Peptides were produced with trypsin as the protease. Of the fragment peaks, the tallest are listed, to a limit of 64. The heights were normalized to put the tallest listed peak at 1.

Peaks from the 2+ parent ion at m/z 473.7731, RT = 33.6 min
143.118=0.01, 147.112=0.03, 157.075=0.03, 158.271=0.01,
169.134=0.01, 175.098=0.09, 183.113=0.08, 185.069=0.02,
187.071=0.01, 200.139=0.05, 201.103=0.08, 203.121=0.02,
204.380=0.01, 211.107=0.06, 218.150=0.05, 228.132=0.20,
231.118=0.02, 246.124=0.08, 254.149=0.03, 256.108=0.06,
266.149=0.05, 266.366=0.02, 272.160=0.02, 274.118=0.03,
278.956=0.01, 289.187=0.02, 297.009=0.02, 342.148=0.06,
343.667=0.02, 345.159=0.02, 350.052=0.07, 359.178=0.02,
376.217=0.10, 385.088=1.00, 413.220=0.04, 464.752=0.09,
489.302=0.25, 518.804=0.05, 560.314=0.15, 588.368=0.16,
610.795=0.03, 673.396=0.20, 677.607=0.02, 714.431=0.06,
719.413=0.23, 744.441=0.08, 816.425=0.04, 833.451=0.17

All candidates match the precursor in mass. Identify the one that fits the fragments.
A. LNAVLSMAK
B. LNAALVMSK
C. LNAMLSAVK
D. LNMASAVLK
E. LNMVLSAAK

Option E: LNMVLSAAK. Compare the matched b and y ions: 5 for A, 4 for B, 4 for C, 6 for D and 10 for E.

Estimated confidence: 99%
Assignments: y1+ at 147.112; a2+ at 200.139; b2-NH3+ at 211.107; y2+ at 218.150; b2+ at 228.132; y3-NH3+ at 272.160; y3+ at 289.187; b3-NH3+ at 342.148; internal-NMV at 345.159; b3+ at 359.178; y4+ at 376.217; y5+ at 489.302; y6+ at 588.368; y7+ at 719.413; y8-NH3+ at 816.425; y8+ at 833.451